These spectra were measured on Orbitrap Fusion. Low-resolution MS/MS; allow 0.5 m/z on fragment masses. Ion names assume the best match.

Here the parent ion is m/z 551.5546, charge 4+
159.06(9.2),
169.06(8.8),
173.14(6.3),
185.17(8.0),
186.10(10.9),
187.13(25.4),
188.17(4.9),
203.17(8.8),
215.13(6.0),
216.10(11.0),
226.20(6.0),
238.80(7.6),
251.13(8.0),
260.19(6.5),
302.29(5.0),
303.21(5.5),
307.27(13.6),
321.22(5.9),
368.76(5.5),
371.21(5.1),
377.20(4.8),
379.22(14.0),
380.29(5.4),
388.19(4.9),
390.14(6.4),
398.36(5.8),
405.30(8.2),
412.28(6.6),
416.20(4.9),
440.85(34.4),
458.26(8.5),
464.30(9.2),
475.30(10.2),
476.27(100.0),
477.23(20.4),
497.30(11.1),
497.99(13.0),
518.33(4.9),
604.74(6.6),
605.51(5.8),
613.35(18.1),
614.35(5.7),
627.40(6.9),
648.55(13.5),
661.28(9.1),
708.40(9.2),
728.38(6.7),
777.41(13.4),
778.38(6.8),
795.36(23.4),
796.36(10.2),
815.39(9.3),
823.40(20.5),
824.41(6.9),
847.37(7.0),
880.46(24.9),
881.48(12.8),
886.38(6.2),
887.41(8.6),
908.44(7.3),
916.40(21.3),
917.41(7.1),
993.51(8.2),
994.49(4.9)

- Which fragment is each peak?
  185.17 (y1), 238.80 (y4^2), 303.21 (b3-H2O), 307.27 (y5^2), 321.22 (b3), 379.22 (y3), 412.28 (y7^2), 440.85 (y8^2), 458.26 (y4-H2O), 476.27 (y4), 477.23 (y4+i), 497.30 (y9^2), 518.33 (b5-H2O), 604.74 (y11^2), 613.35 (y5), 614.35 (y5+i), 648.55 (y12^2), 708.40 (b7), 777.41 (b8-H2O), 795.36 (b8), 796.36 (b8+i), 823.40 (y7), 824.41 (y7+i), 880.46 (y8), 881.48 (y8+i), 908.44 (b9), 993.51 (y9), 994.49 (y9+i)

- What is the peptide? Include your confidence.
  K(+8)LASQGDSISSQLGPIHPPPR(+10) (0.99)